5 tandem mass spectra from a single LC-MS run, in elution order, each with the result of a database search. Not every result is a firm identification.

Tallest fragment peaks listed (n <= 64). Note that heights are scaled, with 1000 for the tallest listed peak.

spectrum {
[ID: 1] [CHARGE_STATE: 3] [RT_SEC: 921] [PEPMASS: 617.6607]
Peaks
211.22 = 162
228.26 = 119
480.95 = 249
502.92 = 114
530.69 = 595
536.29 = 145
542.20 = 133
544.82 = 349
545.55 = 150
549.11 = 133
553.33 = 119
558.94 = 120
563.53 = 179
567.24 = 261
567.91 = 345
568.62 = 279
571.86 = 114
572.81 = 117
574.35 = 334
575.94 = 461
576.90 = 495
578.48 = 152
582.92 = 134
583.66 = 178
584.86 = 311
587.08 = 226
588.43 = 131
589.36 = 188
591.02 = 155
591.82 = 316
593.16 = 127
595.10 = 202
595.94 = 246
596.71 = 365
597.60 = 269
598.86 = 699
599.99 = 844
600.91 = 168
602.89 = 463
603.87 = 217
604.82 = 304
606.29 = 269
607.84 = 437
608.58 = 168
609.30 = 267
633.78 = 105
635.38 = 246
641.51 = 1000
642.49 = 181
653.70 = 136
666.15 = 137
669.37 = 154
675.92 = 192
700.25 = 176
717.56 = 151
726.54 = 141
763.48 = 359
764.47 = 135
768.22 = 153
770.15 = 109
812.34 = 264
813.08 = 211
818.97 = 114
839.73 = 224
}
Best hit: unknown

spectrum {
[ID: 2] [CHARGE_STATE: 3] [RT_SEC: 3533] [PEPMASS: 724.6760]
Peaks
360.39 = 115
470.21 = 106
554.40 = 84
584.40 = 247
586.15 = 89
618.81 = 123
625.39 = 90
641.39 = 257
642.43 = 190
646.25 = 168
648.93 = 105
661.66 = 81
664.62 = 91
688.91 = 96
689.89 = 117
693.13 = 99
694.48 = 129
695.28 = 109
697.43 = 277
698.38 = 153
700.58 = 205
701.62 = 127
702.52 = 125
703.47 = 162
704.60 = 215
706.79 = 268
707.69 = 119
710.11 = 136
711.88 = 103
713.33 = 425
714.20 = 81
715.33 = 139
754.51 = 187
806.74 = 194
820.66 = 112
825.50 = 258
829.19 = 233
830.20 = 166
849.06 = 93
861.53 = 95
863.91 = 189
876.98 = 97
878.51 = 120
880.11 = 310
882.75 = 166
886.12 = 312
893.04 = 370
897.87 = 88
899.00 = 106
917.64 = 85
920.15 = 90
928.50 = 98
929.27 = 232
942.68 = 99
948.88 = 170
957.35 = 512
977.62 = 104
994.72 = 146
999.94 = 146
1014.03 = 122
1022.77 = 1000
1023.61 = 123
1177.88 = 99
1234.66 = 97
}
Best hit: KMEGDLNEMEIQLSH[Carbamidomethyl]ANR
Match probability: 0.40
Next best: KMEGDLNEM[Carbamidomethyl]EIQLSHANR, 0.10; KMEGDLNEME[Carbamidomethyl]IQLSHANR, 0.05
Fragment assignments (best match): 360.39 is y3 | 554.40 is y4 | 641.39 is y5 | 693.13 is y11++ | 710.11 is b12++ | 754.51 is y6 | 806.74 is y13++ | 863.91 is y14++ | 917.64 is b8 | 942.68 is b16++ | 957.35 is y16++ | 977.62 is y8-H2O | 999.94 is b17++ | 1022.77 is y17++

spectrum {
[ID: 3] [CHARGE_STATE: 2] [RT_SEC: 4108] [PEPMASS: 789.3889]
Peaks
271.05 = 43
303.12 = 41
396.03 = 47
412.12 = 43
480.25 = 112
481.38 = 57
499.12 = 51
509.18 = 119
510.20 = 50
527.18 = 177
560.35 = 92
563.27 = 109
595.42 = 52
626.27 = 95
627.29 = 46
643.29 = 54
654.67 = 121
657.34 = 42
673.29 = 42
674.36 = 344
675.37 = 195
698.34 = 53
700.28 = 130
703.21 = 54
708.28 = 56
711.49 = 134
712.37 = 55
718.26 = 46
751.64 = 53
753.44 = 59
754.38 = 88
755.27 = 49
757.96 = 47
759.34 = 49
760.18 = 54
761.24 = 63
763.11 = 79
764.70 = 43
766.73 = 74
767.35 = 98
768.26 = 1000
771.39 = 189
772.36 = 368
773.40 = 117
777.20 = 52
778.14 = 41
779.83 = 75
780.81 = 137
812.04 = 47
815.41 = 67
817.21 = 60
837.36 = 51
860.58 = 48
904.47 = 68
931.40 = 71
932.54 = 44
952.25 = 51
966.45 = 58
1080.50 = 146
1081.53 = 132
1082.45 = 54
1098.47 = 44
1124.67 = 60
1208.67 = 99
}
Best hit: [Carbamyl]-LNVKNEELDAMMK
Match probability: 0.85
Calculated monoisotopic mass: 1576.7589 Da
Mass error: +2.7 ppm
Explained intensity: 13%
Residues whose order the peaks leave open: N5-E6, L8-D9, A10-K13
Fragment assignments: 271.05 is b2 | 480.25 is y4 | 654.67 is y11++ | 708.28 is y6 | 711.49 is y12++ | 837.36 is y7 | 1080.50 is y9 | 1098.47 is b9 | 1208.67 is y10

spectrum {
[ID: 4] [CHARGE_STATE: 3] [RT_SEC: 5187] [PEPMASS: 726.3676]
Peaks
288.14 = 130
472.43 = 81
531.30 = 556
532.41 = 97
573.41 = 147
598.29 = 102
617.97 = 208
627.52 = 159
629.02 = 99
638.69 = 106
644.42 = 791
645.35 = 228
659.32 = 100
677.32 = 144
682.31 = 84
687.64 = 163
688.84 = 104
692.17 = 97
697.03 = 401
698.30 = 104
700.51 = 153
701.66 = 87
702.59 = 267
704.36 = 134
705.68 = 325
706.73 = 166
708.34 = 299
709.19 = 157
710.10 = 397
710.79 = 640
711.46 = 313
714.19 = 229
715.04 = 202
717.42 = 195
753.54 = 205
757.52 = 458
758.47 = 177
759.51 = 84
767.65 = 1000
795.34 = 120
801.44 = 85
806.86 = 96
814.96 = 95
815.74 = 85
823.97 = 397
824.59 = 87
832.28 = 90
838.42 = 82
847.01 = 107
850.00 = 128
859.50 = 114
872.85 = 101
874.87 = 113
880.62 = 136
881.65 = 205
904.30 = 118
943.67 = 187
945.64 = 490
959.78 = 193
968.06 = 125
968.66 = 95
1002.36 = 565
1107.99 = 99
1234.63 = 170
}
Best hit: LEQAEK[Carbamidomethyl]GYEEWLLNEIR
Match probability: 0.35
Next best: LEQAEKGYEE[Carbamidomethyl]WLLNEIR, 0.10; LEQAEKGYE[Carbamidomethyl]EWLLNEIR, 0.10; LEQAE[Carbamidomethyl]KGYEEWLLNEIR, 0.10
Fragment assignments (best match): 288.14 is y2 | 472.43 is y7++ | 531.30 is y4 | 532.41 is y4 isotope | 617.97 is b10++ | 644.42 is y5 | 645.35 is y5 isotope | 710.79 is b11++ | 711.46 is y11++ | 757.52 is y6 | 758.47 is y6 isotope | 767.65 is b12++ | 814.96 is b13-H2O++ | 823.97 is b13++ | 904.30 is y14++ | 943.67 is y7 | 945.64 is b15++ | 968.06 is y15++ | 1002.36 is b16++ | 1234.63 is b10

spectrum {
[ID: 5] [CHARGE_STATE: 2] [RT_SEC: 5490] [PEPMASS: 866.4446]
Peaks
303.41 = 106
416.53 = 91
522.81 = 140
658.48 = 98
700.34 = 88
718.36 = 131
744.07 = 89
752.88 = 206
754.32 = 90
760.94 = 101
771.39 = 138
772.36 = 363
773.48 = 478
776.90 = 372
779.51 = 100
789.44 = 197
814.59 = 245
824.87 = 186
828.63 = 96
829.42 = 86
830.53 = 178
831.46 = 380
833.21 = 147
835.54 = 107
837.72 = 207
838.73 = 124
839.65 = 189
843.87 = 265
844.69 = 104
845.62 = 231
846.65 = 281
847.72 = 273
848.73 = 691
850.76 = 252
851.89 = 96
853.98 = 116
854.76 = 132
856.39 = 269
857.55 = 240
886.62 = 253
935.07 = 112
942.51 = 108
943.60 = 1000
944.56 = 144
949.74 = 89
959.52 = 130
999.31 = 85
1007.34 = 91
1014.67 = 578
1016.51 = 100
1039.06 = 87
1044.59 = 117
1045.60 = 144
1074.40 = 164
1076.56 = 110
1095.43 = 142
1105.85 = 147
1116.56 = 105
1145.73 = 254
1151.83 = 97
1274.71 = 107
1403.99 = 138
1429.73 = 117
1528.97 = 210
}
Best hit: no reliable match

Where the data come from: The biological source of the sample is Mus musculus. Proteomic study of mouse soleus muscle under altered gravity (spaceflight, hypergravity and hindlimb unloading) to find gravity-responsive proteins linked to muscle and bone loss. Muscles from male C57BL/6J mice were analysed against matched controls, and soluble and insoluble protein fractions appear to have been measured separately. Soleus muscle proteins, apparently split into soluble and insoluble fractions, tryptic digestion, LC-MS/MS data-dependent acquisition on LTQ Orbitrap Elite; Mascot search against UniProt, 1% FDR; label-free quantification in Progenesis. Cleavage enzyme: trypsin. Instrument used: LTQ Orbitrap Elite. Fragmentation used: CID. Expect fragment mass errors of up to 0.5 m/z.